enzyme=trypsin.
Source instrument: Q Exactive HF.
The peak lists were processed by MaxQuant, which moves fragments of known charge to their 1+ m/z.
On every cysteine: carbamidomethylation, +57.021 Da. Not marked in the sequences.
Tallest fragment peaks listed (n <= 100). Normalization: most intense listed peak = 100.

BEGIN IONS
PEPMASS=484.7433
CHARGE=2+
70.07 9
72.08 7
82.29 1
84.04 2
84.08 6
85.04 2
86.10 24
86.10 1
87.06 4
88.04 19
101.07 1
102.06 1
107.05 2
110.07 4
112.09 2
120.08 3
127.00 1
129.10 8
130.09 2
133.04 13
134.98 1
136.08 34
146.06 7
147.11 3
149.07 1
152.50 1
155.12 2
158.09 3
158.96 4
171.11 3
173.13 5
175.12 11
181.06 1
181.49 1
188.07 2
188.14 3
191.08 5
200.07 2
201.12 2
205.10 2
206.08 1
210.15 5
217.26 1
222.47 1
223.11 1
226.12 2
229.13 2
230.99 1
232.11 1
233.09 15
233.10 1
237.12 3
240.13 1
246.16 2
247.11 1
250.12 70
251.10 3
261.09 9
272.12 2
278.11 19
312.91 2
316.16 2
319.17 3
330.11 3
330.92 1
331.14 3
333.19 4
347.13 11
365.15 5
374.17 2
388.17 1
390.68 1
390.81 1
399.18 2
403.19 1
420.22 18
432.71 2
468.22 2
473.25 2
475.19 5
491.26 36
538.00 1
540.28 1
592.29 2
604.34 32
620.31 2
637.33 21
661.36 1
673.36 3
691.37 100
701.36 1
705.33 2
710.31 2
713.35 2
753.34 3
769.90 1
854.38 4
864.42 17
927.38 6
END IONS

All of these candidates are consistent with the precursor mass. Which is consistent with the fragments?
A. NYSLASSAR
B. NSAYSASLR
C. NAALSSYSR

Which one? A, NYSLASSAR. The number of matched b and y ions is 9 for A, 1 for B and 1 for C.

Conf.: almost certain, 99%
Ion assignments:
imm. L/I 86.10
a1 87.06
imm. R-NH3 112.09
imm. Y 136.08
y1-NH3 158.09
SL-CO internal 173.13
y1 175.12
SL internal 201.12
YS-CO internal 223.11
y2-NH3 229.13
YS-H2O internal 233.09
y2 246.16
a2 250.12
YS internal 251.10
b2-NH3 261.09
b2 278.11
y3-NH3 316.16
y3 333.19
b3-H2O 347.13
b3 365.15
y4-NH3 403.19
y4 420.22
y5-H2O 473.25
y5 491.26
y6 604.34
y7-H2O 673.36
y7 691.37